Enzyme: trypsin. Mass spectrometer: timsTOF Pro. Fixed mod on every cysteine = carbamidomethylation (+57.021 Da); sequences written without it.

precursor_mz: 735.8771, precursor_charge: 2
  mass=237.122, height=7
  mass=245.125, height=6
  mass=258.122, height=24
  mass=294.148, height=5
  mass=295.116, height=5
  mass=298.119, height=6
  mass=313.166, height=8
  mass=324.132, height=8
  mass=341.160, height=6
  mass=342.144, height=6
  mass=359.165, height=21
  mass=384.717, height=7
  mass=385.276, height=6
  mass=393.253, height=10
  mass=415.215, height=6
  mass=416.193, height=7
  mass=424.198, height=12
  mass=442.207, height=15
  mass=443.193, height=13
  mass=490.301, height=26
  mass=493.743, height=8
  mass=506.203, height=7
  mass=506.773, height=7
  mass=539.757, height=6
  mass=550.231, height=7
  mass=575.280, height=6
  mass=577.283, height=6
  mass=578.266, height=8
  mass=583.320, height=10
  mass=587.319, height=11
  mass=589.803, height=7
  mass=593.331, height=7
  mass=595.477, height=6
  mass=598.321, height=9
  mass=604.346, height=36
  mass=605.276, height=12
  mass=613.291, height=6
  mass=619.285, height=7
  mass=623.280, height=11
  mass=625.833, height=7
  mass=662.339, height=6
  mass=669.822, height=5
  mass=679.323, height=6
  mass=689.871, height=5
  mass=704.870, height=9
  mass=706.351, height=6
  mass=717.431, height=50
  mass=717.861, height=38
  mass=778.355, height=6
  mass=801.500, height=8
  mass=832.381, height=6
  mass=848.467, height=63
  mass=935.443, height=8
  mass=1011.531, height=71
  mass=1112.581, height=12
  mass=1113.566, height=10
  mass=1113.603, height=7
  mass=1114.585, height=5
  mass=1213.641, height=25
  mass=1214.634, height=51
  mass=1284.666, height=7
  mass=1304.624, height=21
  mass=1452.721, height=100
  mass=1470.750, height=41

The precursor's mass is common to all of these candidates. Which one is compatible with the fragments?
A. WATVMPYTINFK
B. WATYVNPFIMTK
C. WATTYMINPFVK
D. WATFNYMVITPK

C

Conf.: very strong, 99%
Labelled peaks: [(1011.53, "y8"), (848.47, "y7"), (717.43, "y6"), (1470.75, "p"), (604.35, "y5"), (490.30, "y4"), (1213.64, "y10"), (258.12, "b2"), (359.17, "b3"), (442.21, "b4-H2O"), (605.28, "b5-H2O"), (1112.58, "y9"), (587.32, "y5-NH3"), (623.28, "b5"), (393.25, "y3"), (598.32, "y10-H2O++"), (1284.67, "y11"), (341.16, "b3-H2O")]